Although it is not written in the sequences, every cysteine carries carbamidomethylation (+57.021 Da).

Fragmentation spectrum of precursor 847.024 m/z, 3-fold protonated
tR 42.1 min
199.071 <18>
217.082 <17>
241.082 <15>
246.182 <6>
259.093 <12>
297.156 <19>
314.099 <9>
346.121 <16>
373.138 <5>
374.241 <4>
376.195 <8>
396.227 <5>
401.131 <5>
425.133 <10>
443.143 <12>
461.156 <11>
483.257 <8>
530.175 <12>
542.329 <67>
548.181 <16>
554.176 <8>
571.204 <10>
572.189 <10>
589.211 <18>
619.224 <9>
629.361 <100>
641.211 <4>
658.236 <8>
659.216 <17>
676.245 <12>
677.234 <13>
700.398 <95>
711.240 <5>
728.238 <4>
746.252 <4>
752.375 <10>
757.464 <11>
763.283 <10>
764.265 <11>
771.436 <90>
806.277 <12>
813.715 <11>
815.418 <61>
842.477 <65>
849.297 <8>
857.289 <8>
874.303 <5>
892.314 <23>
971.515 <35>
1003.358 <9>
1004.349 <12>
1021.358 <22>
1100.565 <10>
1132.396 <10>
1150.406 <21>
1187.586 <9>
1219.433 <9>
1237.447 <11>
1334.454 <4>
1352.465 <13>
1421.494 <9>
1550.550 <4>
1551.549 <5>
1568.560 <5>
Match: QEDSESSEEESDSEEAAASPAQVK
Match probability: 99%
Formula: C99H155N27O51
Backbone bonds with an ion: 18 of 23
Protein: Treacle protein (TCOF1, Q13428)
Location: 759-782
Fragment assignments: 199.071: internal-SE-H2O, 217.082: internal-SE, 241.082: b2-NH3, 246.182: y2, 259.093: internal-EE, 297.156: internal-PAQ, 373.138: b3, 374.241: y3, 396.227: internal-PAQV, 443.143: b4-NH3, 461.156: internal-EDSE, 542.329: y5, 571.204: b5-H2O, 572.189: b5-NH3, 589.211: b5, 629.361: y6, 658.236: b6-H2O, 659.216: b6-NH3, 676.245: b6, 700.398: y7, 746.252: b7-NH3, 763.283: b7, 771.436: y8, 842.477: y9, 874.303: b8-H2O, 892.314: b8, 971.515: y10, 1003.358: b9-H2O, 1004.349: b9-NH3, 1021.358: b9, 1100.565: y11, 1132.396: b10-H2O, 1150.406: b10, 1187.586: y12, 1219.433: b11-H2O, 1237.447: b11, 1334.454: b12-H2O, 1352.465: b12, 1421.494: b13-H2O, 1550.550: b14-H2O, 1551.549: b14-H2O 13C, 1568.560: b14

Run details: In terms of species, the sample is from Homo sapiens. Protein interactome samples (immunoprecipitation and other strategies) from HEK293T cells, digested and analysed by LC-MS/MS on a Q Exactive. Recorded for this sample: strain: HEK293T; material: cells. Protease used: trypsin. Fragmented by HCD.